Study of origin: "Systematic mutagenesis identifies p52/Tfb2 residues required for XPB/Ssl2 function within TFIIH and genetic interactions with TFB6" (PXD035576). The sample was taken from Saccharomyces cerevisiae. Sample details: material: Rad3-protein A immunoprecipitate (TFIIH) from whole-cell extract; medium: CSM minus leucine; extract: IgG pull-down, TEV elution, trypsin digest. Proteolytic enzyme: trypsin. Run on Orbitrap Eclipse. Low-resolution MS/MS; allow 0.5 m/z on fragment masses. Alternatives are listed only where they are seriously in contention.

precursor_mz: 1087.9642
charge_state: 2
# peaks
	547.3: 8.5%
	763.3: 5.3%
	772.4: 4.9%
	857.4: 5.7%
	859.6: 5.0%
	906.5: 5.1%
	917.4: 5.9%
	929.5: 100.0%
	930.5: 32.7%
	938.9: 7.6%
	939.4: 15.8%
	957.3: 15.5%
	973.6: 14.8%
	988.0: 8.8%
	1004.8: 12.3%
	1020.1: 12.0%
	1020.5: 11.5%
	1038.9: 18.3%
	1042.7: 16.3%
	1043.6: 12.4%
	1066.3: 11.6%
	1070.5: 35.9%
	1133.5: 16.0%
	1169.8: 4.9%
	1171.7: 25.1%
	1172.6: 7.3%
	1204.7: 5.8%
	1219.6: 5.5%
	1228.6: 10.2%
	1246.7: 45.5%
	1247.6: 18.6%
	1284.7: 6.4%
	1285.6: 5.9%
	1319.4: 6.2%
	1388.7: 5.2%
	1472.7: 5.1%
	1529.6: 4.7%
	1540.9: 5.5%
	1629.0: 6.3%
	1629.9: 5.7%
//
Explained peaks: y(7) = 772.4; y(8) = 859.6; y(10) = 973.6; b(8) = 957.3; b(8)-H2O = 939.4; b(14)-H2O = 1472.7; b(9)-H2O or y(11)-NH3 = 1070.5
Candidate: (ac)-MDYDSSDTMNGGSSNPLITK
Match confidence: good, 90%
Molecular formula: C88H139N23O37S2; Precursor mass error: -0.2 ppm; From protein: Protein RER1 (RER1, P25560); Measured neutral mass: 2173.914 Da